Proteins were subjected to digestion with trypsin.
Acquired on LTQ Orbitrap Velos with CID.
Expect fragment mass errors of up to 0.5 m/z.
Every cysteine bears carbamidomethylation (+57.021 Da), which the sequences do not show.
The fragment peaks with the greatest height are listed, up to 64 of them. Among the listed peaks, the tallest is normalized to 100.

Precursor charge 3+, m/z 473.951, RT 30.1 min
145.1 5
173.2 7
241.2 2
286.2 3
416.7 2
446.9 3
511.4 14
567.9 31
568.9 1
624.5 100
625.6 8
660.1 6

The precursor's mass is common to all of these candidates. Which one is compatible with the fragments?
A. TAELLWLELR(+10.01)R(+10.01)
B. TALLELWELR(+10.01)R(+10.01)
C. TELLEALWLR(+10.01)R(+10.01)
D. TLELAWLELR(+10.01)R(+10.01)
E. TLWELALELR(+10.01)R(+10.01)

TALLELWELR(+10.01)R(+10.01) (B).

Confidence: firm
Identified fragments: y6 2+ 446.9, y7 2+ 511.4, y8 2+ 567.9, y9 2+ 624.5, y9 3+ 416.7, y10 2+ 660.1, b2 173.2, b3 286.2, a2 145.1